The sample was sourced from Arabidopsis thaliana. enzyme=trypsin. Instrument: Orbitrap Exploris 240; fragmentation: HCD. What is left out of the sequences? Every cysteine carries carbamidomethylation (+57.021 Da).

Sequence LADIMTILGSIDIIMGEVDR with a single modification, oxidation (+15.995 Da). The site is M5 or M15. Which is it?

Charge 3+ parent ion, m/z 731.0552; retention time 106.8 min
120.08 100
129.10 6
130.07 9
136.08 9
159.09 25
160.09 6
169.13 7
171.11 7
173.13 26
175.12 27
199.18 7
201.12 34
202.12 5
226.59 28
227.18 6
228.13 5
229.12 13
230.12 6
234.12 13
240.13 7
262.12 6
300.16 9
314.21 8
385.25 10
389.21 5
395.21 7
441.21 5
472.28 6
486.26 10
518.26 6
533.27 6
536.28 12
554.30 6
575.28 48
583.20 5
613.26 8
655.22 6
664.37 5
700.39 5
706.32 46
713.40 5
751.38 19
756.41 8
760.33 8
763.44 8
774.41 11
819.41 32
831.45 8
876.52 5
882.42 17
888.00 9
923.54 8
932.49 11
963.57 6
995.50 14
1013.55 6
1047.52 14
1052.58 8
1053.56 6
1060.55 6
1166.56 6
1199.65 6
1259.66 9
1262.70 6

The peptide is LADIM(+15.99)TILGSIDIIMGEVDR, with the modification on M5. What is seen for y6+ at 706.32, y7+ at 819.41 and y9+ at 1047.52 fits M5 and does not fit M15.

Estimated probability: 0.98
Labelled peaks:
m/z 175.12: y1+
m/z 300.16: b3+
m/z 385.25: int TILG
m/z 389.21: y3+
m/z 518.26: y4+
m/z 575.28: y5+
m/z 706.32: y6+
m/z 756.41: b7-H2O+
m/z 774.41: b7+
m/z 819.41: y7+
m/z 932.49: y8+
m/z 995.50: y18-NH3++
m/z 1047.52: y9+
m/z 1259.66: b12+